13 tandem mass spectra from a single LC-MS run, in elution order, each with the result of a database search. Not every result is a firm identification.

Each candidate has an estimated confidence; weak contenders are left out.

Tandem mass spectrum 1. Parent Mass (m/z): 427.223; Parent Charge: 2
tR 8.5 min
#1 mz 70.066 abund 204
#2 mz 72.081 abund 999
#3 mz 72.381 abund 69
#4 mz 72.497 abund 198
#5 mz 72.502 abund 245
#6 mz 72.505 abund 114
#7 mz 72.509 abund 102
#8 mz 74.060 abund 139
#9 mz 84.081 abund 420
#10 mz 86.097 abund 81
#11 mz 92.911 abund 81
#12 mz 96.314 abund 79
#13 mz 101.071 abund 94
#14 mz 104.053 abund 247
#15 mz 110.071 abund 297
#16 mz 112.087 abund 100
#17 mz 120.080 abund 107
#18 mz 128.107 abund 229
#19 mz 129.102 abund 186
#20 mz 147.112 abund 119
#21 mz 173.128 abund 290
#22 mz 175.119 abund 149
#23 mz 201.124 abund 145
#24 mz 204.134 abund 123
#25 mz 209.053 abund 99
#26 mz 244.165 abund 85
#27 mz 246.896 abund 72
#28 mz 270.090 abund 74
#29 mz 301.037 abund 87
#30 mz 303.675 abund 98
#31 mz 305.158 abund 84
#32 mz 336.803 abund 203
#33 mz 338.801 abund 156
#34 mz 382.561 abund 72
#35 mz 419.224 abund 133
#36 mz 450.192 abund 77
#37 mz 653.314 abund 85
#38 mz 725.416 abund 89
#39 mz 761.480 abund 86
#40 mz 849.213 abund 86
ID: VTSFGSQK [moderate]
Fragment annotation:
147.112  y1+
419.224  y4+
653.314  y6+
201.124  b2+
129.102  y1-H2O+
173.128  a2+
72.081  imm V
74.060  imm T
84.081  imm K-NH3
101.071  imm Q
120.080  imm F

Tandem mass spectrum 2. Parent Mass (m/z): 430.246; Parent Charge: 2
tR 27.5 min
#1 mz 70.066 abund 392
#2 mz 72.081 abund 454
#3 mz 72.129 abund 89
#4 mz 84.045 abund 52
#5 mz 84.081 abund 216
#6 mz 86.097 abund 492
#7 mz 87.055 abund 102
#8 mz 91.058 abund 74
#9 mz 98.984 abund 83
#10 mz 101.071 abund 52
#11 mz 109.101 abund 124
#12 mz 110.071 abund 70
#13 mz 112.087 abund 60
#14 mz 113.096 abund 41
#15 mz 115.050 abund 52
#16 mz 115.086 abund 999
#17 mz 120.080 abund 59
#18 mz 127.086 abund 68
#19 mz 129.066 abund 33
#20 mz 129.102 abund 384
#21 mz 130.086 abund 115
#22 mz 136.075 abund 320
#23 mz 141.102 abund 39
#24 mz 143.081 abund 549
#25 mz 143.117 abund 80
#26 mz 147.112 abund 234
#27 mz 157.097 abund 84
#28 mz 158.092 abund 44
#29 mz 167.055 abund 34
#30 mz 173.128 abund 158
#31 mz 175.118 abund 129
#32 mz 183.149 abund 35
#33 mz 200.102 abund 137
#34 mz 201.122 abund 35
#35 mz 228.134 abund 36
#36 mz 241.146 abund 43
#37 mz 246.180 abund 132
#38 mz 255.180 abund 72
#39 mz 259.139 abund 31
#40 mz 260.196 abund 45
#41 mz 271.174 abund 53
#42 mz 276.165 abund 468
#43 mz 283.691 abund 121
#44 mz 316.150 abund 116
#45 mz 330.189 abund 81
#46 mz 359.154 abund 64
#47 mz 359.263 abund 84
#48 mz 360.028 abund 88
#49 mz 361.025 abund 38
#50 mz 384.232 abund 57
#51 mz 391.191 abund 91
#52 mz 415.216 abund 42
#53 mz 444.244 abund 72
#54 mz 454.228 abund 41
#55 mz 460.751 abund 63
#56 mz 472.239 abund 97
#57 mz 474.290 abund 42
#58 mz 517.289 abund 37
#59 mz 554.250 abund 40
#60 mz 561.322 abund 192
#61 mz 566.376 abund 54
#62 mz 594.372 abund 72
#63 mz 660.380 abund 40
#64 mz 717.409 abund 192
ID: AAGVSDLVK [very strong]
Monoisotopic mass: 858.4811 Da
Bond coverage: 7 of 8
Fragment annotation:
147.112  y1+
246.180  y2+
359.263  y3+
474.290  y4+
561.322  y5+
717.409  y7+
143.081  b2+
200.102  b3+
129.102  y1-H2O+
130.086  y1-NH3+
115.086  a2+
101.071  internal AG-CO
129.066  internal AG
157.097  internal GV
228.134  internal AGV
316.150  internal SDL
359.154  internal GVSD
415.216  internal VSDL
72.081  imm V
84.081  imm K-NH3
86.097  imm L/I

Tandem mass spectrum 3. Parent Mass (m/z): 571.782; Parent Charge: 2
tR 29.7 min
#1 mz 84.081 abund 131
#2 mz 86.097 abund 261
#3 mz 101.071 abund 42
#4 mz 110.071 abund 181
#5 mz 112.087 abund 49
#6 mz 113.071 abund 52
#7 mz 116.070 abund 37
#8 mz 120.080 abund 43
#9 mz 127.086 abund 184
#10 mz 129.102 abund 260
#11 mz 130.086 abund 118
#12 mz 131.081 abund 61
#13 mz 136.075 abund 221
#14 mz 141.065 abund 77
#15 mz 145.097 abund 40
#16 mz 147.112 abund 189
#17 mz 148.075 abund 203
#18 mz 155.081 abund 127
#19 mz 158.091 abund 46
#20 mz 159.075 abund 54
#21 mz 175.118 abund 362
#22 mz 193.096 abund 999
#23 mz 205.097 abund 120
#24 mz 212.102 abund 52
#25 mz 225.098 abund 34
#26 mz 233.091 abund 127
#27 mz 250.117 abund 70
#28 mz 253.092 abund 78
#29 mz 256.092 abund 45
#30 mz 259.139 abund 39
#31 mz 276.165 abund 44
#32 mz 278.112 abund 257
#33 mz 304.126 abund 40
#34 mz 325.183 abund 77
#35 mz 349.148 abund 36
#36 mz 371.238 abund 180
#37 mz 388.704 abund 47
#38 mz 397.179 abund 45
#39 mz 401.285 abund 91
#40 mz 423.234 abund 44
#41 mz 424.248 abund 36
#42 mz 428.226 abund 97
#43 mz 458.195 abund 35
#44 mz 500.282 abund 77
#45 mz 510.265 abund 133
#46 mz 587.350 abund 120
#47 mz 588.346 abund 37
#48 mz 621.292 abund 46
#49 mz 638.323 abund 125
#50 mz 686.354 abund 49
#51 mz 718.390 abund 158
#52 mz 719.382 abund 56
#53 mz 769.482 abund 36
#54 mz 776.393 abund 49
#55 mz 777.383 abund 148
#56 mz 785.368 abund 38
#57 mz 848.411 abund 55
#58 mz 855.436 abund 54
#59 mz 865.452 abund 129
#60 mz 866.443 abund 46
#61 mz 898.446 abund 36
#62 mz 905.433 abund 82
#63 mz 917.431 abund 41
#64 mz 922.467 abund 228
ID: ATDHMADIIR [very strong]
Monoisotopic mass: 1141.5550 Da
Bond coverage: 5 of 9
Fragment annotation:
175.118  y1+
401.285  y3+
587.350  y5+
718.390  y6+
428.226  y7++
158.091  y1-NH3+
155.081  b2-H2O+
145.097  a2+
86.097  imm L/I
110.071  imm H
112.087  imm R-NH3

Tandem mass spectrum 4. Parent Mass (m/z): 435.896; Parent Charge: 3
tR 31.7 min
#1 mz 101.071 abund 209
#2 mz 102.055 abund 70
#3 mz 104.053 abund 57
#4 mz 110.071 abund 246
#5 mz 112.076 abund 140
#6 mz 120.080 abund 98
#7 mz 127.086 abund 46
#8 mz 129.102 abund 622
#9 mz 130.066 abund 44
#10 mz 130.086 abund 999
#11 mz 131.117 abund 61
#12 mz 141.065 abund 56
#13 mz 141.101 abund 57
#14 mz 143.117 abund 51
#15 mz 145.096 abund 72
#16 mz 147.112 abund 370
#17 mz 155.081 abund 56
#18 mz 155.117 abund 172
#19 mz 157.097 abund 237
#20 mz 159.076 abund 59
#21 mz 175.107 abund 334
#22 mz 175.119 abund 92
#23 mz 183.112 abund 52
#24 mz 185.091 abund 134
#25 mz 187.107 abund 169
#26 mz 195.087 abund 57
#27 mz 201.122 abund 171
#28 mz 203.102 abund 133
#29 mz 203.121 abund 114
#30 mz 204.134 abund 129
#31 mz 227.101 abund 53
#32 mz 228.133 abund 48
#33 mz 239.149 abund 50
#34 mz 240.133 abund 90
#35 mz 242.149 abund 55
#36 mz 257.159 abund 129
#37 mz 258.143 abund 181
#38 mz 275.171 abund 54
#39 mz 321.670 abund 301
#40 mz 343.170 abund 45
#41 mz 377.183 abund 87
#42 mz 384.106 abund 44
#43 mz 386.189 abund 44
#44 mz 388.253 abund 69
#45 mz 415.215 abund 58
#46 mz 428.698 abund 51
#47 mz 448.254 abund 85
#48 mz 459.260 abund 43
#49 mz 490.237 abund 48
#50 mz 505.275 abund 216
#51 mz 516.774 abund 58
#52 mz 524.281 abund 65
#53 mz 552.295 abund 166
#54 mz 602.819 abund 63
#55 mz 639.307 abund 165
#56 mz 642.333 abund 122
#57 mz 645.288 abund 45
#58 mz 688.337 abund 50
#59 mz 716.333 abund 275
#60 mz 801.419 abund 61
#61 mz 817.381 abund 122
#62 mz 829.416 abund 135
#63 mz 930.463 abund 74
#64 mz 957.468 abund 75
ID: TTADRFPELQK [very strong]
Monoisotopic mass: 1304.6725 Da
Bond coverage: 7 of 10
Fragment annotation:
147.112  y1+
275.171  y2+
388.253  y3+
459.260  y7++
516.774  y8++
552.295  y9++
602.819  y10++
203.102  b2+
129.102  y1-H2O+
130.086  y1-NH3+
257.159  y2-H2O+
258.143  y2-NH3+
185.091  b2-H2O+
386.189  b7-H2O++
175.107  a2+
343.170  internal ADR
490.237  internal ADRF
101.071  imm Q
102.055  imm E
120.080  imm F

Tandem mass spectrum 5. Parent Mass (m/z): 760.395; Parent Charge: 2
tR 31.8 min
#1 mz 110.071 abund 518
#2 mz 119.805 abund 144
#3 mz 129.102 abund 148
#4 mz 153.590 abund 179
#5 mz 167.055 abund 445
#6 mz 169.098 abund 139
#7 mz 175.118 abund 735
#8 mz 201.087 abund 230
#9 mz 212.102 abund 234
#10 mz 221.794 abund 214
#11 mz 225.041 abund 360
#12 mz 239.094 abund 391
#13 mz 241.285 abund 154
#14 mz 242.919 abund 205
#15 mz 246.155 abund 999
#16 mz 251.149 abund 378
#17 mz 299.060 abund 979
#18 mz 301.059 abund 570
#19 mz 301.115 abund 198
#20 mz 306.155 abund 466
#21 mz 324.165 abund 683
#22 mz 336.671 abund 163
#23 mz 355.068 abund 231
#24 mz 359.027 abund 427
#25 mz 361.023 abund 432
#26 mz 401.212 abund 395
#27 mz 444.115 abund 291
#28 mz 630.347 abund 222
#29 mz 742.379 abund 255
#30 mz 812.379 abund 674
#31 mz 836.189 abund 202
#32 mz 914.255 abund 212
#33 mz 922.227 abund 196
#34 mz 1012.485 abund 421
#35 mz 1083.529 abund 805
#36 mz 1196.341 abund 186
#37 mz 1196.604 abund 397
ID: VSHLASLPQGEPER [strong]
Monoisotopic mass: 1518.7791 Da
Bond coverage: 6 of 13
Fragment annotation:
175.118  y1+
401.212  y3+
812.379  y7+
1012.485  y9+
1083.529  y10+
1196.604  y11+
324.165  b3+
169.098  b2-H2O+
306.155  b3-H2O+
110.071  imm H

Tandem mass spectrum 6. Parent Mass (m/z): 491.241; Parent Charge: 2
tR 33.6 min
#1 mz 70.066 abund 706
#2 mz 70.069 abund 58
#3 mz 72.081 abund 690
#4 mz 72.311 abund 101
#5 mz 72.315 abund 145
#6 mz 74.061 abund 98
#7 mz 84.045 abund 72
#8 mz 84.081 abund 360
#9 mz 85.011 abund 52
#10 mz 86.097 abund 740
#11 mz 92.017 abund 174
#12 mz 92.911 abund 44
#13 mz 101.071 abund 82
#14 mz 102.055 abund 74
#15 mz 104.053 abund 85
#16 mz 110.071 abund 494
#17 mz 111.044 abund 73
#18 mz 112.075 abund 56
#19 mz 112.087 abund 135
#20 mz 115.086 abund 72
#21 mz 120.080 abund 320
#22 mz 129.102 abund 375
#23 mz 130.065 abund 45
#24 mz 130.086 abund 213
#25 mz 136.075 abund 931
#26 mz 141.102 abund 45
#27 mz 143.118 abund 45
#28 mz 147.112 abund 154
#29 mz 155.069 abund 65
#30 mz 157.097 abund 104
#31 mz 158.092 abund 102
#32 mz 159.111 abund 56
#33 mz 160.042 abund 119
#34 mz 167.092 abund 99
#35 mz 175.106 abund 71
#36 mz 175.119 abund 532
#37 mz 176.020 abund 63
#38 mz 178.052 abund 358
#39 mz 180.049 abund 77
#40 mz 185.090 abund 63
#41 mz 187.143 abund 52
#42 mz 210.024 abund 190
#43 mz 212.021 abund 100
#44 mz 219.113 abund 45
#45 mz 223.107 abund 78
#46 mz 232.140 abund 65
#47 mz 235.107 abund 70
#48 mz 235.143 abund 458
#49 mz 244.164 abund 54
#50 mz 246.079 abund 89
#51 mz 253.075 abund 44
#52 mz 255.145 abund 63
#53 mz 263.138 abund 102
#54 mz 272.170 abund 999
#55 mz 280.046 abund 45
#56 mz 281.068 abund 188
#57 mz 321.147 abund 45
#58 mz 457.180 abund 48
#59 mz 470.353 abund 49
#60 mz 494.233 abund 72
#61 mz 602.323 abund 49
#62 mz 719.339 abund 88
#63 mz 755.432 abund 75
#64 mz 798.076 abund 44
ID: YVFANDPR [moderate]
Fragment annotation:
175.119  y1+
272.170  y2+
719.339  y6+
263.138  b2+
158.092  y1-NH3+
255.145  y2-NH3+
235.143  a2+
219.113  internal FA
70.066  imm P
72.081  imm V
112.087  imm R-NH3
120.080  imm F
136.075  imm Y

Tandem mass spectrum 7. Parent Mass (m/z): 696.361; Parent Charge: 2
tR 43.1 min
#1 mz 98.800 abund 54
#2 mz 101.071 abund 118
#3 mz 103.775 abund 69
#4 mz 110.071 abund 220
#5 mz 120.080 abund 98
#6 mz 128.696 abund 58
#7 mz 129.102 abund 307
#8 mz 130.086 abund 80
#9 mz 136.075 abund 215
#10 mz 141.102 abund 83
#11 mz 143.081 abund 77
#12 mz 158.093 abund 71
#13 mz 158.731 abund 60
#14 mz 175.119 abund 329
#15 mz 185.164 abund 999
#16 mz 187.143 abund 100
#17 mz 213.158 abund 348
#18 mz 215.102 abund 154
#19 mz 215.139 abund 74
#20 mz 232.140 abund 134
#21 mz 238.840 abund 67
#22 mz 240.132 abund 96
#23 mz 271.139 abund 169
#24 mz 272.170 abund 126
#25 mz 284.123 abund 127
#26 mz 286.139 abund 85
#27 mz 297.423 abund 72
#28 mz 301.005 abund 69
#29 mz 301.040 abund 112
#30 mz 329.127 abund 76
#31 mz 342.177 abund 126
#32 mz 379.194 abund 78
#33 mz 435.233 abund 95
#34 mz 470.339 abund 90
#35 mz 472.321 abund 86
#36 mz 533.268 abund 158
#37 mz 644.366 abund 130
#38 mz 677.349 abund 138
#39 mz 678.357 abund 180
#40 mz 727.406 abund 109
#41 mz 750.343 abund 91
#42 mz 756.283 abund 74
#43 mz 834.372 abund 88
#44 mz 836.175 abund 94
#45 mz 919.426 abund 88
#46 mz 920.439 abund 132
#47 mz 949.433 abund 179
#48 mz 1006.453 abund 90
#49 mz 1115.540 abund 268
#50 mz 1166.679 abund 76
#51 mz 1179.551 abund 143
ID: IVGTTEM(ox)GDAILR [strong]
Monoisotopic mass: 1390.7126 Da
Bond coverage: 5 of 12
Fragment annotation:
175.119  y1+
472.321  y4+
644.366  y6+
920.439  y8+
1179.551  y11+
213.158  b2+
158.093  y1-NH3+
727.406  y7-CH4SO+
185.164  a2+

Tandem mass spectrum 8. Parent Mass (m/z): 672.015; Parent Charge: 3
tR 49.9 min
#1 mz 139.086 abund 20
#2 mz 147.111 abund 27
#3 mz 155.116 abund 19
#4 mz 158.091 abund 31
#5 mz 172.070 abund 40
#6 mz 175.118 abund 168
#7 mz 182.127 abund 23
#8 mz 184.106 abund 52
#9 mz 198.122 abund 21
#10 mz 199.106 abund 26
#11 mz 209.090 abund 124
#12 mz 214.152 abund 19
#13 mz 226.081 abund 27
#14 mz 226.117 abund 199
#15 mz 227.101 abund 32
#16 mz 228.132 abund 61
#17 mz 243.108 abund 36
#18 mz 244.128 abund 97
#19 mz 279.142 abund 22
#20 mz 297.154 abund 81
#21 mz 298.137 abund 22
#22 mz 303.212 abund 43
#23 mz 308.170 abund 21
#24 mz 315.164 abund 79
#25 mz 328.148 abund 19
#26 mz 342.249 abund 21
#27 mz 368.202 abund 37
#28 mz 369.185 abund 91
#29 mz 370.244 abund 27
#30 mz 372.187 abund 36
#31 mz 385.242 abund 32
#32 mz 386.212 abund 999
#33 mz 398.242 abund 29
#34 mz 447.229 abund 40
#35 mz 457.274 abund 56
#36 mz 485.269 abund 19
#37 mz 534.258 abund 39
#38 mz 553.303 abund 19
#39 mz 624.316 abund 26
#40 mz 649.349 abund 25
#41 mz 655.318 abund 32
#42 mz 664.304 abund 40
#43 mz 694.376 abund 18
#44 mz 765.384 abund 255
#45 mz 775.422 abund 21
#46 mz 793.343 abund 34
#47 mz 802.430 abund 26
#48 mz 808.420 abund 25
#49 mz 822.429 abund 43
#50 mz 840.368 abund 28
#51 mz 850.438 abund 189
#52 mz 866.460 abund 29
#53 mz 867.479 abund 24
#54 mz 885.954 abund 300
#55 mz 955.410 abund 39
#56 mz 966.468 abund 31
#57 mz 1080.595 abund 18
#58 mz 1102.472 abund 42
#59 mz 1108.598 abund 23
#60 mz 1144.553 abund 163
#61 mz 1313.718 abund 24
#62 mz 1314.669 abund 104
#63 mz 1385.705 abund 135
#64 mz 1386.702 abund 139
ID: DKAGIPARVEAIEYDPNR [very strong]
Monoisotopic mass: 2013.0280 Da
Bond coverage: 9 of 17
Fragment annotation:
175.118  y1+
386.212  y3+
664.304  y5+
793.343  y6+
765.384  y13++
850.438  y15++
885.954  y16++
244.128  b2+
315.164  b3+
372.187  b4+
485.269  b5+
1108.598  b11+
158.091  y1-NH3+
368.202  y3-H2O+
369.185  y3-NH3+
226.117  b2-H2O+
227.101  b2-NH3+
297.154  b3-H2O+
298.137  b3-NH3+
457.274  a5+
370.244  internal KAGI
553.303  internal PARVE

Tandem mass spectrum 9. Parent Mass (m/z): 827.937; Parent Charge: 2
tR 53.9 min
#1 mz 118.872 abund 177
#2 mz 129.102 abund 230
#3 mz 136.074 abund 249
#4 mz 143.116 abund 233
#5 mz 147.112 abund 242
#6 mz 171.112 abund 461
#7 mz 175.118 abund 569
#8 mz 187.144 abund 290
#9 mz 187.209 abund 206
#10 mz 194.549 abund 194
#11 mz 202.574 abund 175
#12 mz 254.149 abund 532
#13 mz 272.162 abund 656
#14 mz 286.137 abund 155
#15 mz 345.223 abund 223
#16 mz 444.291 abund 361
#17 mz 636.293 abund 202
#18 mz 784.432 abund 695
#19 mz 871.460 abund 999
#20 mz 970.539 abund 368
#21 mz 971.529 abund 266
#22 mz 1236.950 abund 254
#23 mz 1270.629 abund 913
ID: VATLGDQVSPQDVVAR [very strong]
Monoisotopic mass: 1653.8686 Da
Bond coverage: 9 of 15
Fragment annotation:
175.118  y1+
345.223  y3+
444.291  y4+
970.539  y9+
1270.629  y12+
171.112  b2+
272.162  b3+
784.432  b8+
871.460  b9+
254.149  b3-H2O+
143.116  a2+
286.137  internal LGD

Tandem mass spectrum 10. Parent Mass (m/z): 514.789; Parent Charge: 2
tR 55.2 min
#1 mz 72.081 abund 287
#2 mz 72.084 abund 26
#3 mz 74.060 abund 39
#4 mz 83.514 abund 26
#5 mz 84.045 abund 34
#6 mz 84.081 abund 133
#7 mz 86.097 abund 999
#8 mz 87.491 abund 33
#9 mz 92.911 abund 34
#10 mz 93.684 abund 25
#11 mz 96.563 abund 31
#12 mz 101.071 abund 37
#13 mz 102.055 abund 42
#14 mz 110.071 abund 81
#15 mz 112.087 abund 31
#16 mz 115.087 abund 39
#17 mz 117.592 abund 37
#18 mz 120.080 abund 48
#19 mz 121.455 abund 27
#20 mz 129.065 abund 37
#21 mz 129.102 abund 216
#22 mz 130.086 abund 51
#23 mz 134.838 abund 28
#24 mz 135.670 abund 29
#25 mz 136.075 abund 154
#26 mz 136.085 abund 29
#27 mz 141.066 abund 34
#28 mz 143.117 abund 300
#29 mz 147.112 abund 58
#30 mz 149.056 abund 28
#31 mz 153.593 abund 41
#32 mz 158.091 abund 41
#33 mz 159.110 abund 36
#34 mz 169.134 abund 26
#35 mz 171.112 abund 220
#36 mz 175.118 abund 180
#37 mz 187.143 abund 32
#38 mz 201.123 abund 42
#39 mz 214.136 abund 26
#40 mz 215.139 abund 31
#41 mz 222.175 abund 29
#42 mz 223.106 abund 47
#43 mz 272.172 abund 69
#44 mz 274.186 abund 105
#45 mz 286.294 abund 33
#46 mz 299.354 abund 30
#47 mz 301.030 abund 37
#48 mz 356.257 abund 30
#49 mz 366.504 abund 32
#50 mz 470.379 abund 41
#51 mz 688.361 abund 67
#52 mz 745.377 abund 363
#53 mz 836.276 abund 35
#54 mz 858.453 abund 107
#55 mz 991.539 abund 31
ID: GLLGGDLEVR [very strong]
Monoisotopic mass: 1027.5662 Da
Bond coverage: 5 of 9
Fragment annotation:
175.118  y1+
274.186  y2+
688.361  y6+
745.377  y7+
858.453  y8+
171.112  b2+
158.091  y1-NH3+
143.117  a2+
72.081  imm V
84.045  imm E-H2O
86.097  imm L/I
102.055  imm E
112.087  imm R-NH3

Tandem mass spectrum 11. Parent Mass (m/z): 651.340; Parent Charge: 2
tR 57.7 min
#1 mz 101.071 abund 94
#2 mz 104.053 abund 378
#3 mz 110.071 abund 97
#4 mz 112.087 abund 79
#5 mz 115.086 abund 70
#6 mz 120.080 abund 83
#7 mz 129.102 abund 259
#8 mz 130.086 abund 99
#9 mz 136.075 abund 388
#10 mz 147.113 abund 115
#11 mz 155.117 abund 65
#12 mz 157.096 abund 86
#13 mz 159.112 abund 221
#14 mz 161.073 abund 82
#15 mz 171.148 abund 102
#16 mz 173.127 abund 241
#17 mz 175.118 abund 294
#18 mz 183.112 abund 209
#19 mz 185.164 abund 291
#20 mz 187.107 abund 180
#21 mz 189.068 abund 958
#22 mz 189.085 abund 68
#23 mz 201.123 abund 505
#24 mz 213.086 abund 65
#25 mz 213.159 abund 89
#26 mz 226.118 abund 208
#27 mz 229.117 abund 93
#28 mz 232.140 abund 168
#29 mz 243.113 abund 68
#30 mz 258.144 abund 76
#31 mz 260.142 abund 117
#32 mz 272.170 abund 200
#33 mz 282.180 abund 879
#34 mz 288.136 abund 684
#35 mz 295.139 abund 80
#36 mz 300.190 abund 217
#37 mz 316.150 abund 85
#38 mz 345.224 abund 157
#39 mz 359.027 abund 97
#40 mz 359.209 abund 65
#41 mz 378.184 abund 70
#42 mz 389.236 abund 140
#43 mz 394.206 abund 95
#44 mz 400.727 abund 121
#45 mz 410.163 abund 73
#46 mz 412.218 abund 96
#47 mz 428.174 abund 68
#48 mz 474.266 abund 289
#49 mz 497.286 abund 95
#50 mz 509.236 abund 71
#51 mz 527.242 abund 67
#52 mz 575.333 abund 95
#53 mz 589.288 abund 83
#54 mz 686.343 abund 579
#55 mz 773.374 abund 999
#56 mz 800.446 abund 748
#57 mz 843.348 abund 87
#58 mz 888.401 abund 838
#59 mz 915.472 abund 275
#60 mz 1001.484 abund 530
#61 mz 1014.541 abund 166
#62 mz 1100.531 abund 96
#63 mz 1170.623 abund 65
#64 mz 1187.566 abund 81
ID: MGVVDPQSVLEK [very strong]
Monoisotopic mass: 1300.6697 Da
Bond coverage: 8 of 11
Fragment annotation:
147.113  y1+
389.236  y3+
575.333  y5+
800.446  y7+
400.727  y7++
915.472  y8+
1014.541  y9+
1170.623  y11+
189.068  b2+
288.136  b3+
129.102  y1-H2O+
130.086  y1-NH3+
258.144  y2-H2O+
161.073  a2+
260.142  a3+
412.218  internal PQSV
428.174  internal DPQS
101.071  imm Q
104.053  imm M
Likely also present: LSVLDSPDEIGR (2+), giving y1+ 175.118, b2+ 201.123, y2+ 232.140, b3+ 300.190, y3+ 345.224, y4+ 474.266, y5+ 589.288, y6+ 686.343, y7+ 773.374, y8+ 888.401, y9+ 1001.484

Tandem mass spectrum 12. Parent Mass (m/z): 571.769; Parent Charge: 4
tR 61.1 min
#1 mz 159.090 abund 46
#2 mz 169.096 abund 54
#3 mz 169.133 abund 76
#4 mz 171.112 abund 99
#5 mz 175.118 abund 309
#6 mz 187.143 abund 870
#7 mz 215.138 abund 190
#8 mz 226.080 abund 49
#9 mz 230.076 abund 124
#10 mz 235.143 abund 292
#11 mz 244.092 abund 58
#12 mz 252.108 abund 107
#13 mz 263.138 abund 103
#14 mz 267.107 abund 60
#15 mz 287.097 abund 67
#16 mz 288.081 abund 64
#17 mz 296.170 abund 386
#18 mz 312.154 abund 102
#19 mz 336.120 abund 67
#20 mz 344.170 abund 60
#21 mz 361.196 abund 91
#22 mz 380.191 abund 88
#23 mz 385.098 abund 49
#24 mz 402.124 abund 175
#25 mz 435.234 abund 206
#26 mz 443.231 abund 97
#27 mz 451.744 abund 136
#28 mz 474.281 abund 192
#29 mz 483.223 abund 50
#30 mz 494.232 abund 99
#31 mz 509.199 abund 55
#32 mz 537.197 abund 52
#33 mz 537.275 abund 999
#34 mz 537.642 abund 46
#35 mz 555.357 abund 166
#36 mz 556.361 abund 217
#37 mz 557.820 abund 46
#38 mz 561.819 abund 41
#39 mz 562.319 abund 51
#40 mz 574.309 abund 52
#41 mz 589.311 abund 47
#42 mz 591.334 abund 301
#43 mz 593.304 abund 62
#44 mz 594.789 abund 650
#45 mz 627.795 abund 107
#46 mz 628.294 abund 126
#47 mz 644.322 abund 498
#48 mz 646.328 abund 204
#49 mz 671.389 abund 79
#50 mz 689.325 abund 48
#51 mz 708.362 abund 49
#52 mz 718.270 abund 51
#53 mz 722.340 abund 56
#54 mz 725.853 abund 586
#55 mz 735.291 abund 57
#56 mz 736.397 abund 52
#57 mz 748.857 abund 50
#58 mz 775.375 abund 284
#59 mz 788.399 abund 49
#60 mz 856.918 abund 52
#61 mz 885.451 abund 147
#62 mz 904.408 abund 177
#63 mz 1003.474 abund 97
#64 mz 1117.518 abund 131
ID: GINDGDYVYVDGNPVDRPYR [very strong]
Monoisotopic mass: 2283.0556 Da
Bond coverage: 11 of 19
Fragment annotation:
175.118  y1+
435.234  y3+
591.334  y4+
296.170  y4++
451.744  y7++
537.275  y9++
594.789  y10++
644.322  y11++
725.853  y12++
856.918  y14++
171.112  b2+
735.291  b7+
574.309  y4-NH3+
788.399  y6-NH3+
885.451  y7-NH3+
443.231  y7-NH3++
718.270  b7-NH3+
230.076  internal ND
235.143  internal YV-CO
263.138  internal YV
287.097  internal NDG
288.081  internal DGD
312.154  internal PVD
336.120  internal GDY
402.124  internal NDGD
Likely also present: TLLEHNVEEGDIWR (3+), giving b2+ 215.138, y2+ 361.196, y3+ 474.281, y5+ 646.328, b6+ 708.362, y6+ 775.375, y7+ 904.408, y8+ 1003.474, y9+ 1117.518

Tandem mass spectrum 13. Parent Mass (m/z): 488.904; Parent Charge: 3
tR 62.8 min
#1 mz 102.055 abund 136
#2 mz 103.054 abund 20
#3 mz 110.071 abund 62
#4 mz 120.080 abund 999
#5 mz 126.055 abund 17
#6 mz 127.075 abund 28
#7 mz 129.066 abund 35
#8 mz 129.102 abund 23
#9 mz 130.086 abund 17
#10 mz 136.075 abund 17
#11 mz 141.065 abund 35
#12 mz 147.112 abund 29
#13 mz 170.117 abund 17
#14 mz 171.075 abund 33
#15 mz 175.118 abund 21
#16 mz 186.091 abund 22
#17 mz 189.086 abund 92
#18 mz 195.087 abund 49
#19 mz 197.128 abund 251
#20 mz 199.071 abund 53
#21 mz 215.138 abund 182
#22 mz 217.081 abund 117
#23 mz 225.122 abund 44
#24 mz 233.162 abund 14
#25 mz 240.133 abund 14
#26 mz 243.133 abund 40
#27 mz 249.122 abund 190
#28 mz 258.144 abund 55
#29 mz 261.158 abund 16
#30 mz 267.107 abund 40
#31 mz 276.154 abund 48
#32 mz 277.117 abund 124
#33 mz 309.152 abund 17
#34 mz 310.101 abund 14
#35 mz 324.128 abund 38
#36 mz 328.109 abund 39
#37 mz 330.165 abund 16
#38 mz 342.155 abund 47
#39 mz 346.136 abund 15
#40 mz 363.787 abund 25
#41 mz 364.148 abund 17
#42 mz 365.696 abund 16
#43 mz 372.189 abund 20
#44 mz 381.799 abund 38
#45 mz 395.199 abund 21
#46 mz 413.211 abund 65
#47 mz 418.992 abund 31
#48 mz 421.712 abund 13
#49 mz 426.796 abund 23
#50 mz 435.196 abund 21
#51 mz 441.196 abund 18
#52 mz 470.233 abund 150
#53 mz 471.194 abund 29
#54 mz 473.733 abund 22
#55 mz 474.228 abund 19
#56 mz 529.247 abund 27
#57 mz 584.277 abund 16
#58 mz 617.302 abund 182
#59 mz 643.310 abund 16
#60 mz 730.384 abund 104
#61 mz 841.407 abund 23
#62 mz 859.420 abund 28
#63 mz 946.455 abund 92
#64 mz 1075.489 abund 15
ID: ELFESELFGHEK [very strong]
Monoisotopic mass: 1463.6933 Da
Bond coverage: 10 of 11
Fragment annotation:
147.112  y1+
276.154  y2+
413.211  y3+
470.233  y4+
617.302  y5+
309.152  y5++
730.384  y6+
365.696  y6++
859.420  y7+
946.455  y8+
473.733  y8++
1075.489  y9+
243.133  b2+
129.102  y1-H2O+
130.086  y1-NH3+
258.144  y2-H2O+
395.199  y3-H2O+
841.407  y7-H2O+
529.247  y9-H2O++
225.122  b2-H2O+
372.189  b3-H2O+
102.055  a1+
215.138  a2+
189.086  internal ES-CO
195.087  internal GH
199.071  internal ES-H2O
217.081  internal ES
233.162  internal LF-CO
249.122  internal FE-CO
261.158  internal LF
267.107  internal HE
277.117  internal FE
324.128  internal GHE
330.165  internal SEL
342.155  internal FGH
346.136  internal FES-H2O
364.148  internal FES
471.194  internal FGHE
110.071  imm H
120.080  imm F

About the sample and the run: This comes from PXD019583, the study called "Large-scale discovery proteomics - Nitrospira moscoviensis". Derived from Nitrospira moscoviensis. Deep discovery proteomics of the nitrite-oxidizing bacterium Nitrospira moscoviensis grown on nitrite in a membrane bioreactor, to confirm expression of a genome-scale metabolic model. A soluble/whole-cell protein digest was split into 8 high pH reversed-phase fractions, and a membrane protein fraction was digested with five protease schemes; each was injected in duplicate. Experimental condition: run type: fraction series; strain: M-1; genome: NZ_CP011801.1; material: cells; medium: NOB mineral salts medium with nitrite; setting: membrane bioreactor, steady state; extract: soluble protein fraction, high pH reversed-phase fractionated; fraction: high pH fraction 3. Proteins were proteolysed with trypsin. Note that the instrument was Q Exactive.